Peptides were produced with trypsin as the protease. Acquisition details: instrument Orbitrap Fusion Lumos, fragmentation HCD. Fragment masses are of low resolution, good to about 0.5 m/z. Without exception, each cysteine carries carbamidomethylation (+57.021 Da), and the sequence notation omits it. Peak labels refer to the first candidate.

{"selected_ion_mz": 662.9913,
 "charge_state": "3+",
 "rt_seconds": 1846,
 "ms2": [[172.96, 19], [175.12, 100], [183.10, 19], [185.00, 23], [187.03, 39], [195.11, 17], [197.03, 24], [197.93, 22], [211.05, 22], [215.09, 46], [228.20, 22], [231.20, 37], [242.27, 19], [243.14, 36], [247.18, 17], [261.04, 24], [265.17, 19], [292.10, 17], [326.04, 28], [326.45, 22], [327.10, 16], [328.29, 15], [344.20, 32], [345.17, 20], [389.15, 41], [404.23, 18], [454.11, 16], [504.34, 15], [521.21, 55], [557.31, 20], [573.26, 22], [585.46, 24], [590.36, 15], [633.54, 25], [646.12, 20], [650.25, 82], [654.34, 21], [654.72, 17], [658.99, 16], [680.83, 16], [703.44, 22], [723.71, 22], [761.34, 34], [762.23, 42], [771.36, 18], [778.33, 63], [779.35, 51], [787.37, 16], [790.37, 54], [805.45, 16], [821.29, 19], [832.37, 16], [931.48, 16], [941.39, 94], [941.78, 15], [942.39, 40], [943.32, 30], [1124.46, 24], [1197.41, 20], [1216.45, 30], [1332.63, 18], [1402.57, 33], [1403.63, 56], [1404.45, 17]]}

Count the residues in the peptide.
16 residues.

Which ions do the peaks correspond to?
175.12: y1, 521.21: y4, 261.04: y4++, 650.25: y5, 778.33: y6, 941.39: y7, 1216.45: y9, 1402.57: y11, 215.09: b2, 344.20: b3, 585.46: b5, 771.36: b7, 761.34: y6-NH3, 197.03: b2-H2O, 832.37: b14-H2O++, 187.03: a2, 557.31: a5

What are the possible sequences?
ITELKADFQYQESQMR
Match probability: 0.99

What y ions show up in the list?
y1, y4, y5, y6, y7, y9 and y11.